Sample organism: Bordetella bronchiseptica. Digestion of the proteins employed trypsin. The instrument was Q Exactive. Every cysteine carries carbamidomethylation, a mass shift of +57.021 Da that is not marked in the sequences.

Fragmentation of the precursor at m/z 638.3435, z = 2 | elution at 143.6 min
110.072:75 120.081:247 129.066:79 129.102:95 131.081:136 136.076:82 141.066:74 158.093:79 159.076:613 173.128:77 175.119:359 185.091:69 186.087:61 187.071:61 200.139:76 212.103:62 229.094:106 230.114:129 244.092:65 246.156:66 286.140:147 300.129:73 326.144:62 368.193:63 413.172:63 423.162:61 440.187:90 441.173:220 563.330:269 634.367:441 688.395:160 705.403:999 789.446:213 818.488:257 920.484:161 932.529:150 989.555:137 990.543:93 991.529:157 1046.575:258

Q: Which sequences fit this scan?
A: TGAGGNIAAGFLAR (99%)

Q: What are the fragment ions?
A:
705.403 → y7
159.076 → b2
634.367 → y6
175.119 → y1
563.330 → y5
1046.575 → y11
818.488 → y8
120.081 → immonium F
441.173 → b6-NH3
932.529 → y9
989.555 → y10
131.081 → a2
230.114 → b3
229.094 → int GGN
440.187 → b6-H2O
158.093 → y1-NH3
129.066 → int GA
141.066 → b2-H2O
300.129 → int AGGN
246.156 → y2
326.144 → b5-H2O
212.103 → b3-H2O
186.087 → int GAG

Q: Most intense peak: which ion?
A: m/z 705.403 is due to y7, that is, the last 7 residues (AAGFLAR), charge 1+.

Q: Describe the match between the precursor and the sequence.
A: The calculated m/z is 638.3438, so the error is -0.5 ppm.

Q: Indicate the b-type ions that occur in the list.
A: b2 and b3.

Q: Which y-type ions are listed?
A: y1, y2, y5, y6, y7, y8, y9, y10 and y11.